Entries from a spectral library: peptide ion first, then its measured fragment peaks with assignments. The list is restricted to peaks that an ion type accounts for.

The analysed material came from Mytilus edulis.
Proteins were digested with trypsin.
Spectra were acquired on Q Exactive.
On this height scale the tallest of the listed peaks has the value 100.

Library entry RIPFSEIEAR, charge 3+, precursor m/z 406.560
- (86.097,86.4) (imm(L/I))
- (102.055,30.2) (imm(E))
- (112.087,10.0) (imm(R-NH3))
- (120.081,16.9) (imm(F))
- (157.108,13.9) (y1-H2O)
- (158.092,16.0) (y1-NH3)
- (175.118,33.4) (y1)
- (184.125,6.9) (b3++)
- (189.086,5.5) (int SE-CO)
- (199.070,5.8) (int SE-H2O)
- (215.139,8.7) (int EI-CO)
- (217.081,10.2) (int SE)
- (225.122,3.4) (int EI-H2O)
- (229.131,9.0) (y2-NH3)
- (242.197,26.3) (a2)
- (243.133,6.5) (int EI)
- (244.645,3.3) (y4++)
- (246.155,61.3) (y2)
- (253.165,5.1) (b2-NH3)
- (270.191,100.0) (b2)
- (357.188,10.6) (y3-H2O)
- (358.170,3.3) (y3-NH3)
- (367.246,3.2) (b3)
- (375.197,60.7) (y3)
- (486.317,42.2) (a4)
- (488.281,51.9) (y4)
- (514.312,36.7) (b4)
- (573.352,8.5) (a5)
- (583.333,25.0) (b5-H2O)
- (599.312,12.0) (y5-H2O)
- (601.343,12.8) (b5)
- (617.323,21.9) (y5)
- (686.346,4.4) (y6-H2O)
- (702.391,17.9) (a6)
- (704.356,22.3) (y6)
- (712.371,4.4) (b6-H2O)
- (730.386,27.6) (b6)
Match probability: 0.99